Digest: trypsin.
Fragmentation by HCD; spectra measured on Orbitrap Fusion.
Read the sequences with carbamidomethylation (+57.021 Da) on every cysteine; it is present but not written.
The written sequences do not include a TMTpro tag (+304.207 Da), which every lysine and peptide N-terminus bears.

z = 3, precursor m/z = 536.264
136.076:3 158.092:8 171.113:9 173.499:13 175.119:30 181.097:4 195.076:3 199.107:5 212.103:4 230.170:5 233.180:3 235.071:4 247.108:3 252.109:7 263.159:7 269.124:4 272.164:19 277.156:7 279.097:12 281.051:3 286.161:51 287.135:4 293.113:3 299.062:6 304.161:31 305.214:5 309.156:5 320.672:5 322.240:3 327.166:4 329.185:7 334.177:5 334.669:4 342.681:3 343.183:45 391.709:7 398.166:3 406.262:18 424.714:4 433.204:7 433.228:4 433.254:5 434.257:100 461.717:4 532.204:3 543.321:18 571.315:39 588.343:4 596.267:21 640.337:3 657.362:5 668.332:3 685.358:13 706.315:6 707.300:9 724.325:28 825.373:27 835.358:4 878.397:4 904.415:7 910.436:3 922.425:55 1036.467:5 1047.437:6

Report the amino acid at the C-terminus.
The residue is arginine (R).

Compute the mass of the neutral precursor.
The neutral mass is 1605.770 Da, from (m/z − 1.00728) × 3.

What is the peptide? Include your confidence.
EHNPTQYEER (high)

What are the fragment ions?
175.119 (y1), 304.161 (y2), 433.204 (y3), 596.267 (y4), 724.325 (y5), 825.373 (y6), 922.425 (y7), 461.717 (y7²⁺), 1036.467 (y8), 434.257 (b1), 571.315 (b2), 286.161 (b2²⁺), 685.358 (b3), 343.183 (b3²⁺), 391.709 (b4²⁺), 158.092 (y1-NH3), 287.135 (y2-NH3), 706.315 (y5-H2O), 707.300 (y5-NH3), 904.415 (y7-H2O), 277.156 (b2-H2O²⁺), 668.332 (b3-NH3), 334.177 (b3-H2O²⁺), 334.669 (b3-NH3²⁺), 433.228 (b5-H2O²⁺), 406.262 (a1), 543.321 (a2), 657.362 (a3), 171.113 (internal PT-CO), 181.097 (internal PT-H2O), 199.107 (internal PT), 212.103 (internal NP), 252.109 (internal HN), 293.113 (internal YE), 309.156 (internal PTQ-H2O), 327.166 (internal PTQ), 136.076 (Imm-Y), 305.214 (cleaved tag)